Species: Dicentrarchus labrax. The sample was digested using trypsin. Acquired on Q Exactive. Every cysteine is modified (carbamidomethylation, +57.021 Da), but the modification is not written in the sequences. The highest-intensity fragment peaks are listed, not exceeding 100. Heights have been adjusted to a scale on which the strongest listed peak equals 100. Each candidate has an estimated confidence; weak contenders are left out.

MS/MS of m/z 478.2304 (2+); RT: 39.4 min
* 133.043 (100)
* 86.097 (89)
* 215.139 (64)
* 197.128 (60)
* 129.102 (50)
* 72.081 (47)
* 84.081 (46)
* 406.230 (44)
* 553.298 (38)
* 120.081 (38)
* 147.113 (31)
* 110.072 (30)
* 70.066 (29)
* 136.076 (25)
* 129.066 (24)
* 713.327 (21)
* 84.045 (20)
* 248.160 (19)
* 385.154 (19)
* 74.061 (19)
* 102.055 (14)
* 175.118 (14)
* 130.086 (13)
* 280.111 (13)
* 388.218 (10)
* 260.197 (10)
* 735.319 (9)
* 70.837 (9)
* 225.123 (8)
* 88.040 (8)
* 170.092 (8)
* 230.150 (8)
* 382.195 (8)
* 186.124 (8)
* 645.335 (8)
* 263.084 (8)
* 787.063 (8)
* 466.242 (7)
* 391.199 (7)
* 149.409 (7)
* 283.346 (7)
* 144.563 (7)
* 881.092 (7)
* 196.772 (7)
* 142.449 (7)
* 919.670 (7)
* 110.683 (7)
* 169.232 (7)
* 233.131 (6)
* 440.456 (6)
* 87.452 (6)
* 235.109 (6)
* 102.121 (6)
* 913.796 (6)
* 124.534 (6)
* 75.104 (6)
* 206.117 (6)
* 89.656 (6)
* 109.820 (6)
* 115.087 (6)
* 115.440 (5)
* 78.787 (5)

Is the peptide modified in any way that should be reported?
None to report.

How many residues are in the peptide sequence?
8 residues long.

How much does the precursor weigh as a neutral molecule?
The calculation (m/z − 1.00728) × 2 returns 954.446 Da.

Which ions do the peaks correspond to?
147.113	y1
248.160	y2
406.230	y4
553.298	y5
713.327	y6
129.102	y1-H2O
130.086	y1-NH3
230.150	y2-H2O
388.218	y4-H2O
225.123	b2-H2O
385.154	b3-H2O
102.055	a1
215.139	a2
74.061	imm T
84.045	imm E-H2O
84.081	imm K-NH3
86.097	imm L/I
120.081	imm F
133.043	imm C(cam)

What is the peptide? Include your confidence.
EICFGTTK (99%)

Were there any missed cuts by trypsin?
No missed sites.